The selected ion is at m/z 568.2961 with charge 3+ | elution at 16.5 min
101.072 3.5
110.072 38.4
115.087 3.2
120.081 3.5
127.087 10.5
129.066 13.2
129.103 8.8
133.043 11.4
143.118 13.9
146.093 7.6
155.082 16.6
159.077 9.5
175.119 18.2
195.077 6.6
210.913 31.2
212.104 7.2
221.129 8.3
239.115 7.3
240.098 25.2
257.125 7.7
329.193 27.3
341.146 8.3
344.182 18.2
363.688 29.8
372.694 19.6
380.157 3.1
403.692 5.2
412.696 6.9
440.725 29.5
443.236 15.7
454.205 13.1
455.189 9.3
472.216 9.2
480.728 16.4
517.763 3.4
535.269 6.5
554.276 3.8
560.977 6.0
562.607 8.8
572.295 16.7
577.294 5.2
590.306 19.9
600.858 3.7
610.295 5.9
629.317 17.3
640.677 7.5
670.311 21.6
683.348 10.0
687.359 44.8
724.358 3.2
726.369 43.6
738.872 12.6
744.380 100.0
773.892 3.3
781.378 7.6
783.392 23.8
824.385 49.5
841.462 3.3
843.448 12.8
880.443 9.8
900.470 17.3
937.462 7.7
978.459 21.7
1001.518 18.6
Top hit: (+43.01)-LTSQTKTGVGPFNPGR
Estimated confidence: strong
PTMs: carbamylation on the N-terminus | Matched intensity: 33% | Cleavages seen: 9 of 15 | From protein: Zinc finger MYM-type protein 2 (ZMYM2, Q9UBW7) | Position in protein: 248-263 | Taxon: Homo sapiens | Residues the ladder does not order: L1-K6, P14-G15
Assigned peaks: 744.380 [y7], 687.359 [y6], 329.193 [y3], 590.306 [y5], 372.694 [y7(2+)], 1001.518 [y10], 175.119 [y1], 344.182 [y6(2+)], 900.470 [y9], 443.236 [y4], 843.448 [y8], 129.103 [a1], 101.072 [immonium Q], 120.081 [immonium F]

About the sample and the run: Derived from Homo sapiens. Conditions of this sample: strain: U2OS; material: cells; method: Q Exactive HF; fraction: F6. The peptide ions were fragmented by HCD.